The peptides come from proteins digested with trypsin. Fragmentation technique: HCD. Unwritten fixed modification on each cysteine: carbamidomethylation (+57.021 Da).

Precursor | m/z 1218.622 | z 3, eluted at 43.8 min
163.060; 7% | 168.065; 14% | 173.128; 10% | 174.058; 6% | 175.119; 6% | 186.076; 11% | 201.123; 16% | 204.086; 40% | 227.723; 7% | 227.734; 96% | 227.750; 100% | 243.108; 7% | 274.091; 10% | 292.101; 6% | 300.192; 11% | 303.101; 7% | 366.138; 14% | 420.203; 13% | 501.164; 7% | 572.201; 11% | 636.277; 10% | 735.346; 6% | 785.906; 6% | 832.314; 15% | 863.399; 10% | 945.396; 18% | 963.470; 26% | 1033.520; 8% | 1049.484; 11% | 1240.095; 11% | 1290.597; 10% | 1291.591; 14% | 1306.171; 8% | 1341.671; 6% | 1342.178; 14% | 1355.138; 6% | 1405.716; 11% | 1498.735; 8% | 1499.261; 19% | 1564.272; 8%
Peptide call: TVVVQMGEGAAGTVTTLLPEEPAGALDLTGMRPESR - fairly high
Modified residues: none; Backbone bonds with an ion: 9 of 35; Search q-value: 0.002; Neutral mass: 3652.844 Da; Termini: one end was not made by the enzyme; Residues whose order the peaks leave open: T1-V2, V4-Q5, G7-E8, G9-A11, G12-L18, P19-E21, P22-S35
Fragment ions:
- a2+, 173.128
- y1+, 175.119
- b2+, 201.123
- b3+, 300.192
- y15++, 785.906
- y18++, 963.470
- y25++, 1306.171
- y28++, 1405.716
- y30++, 1498.735
- y31++, 1564.272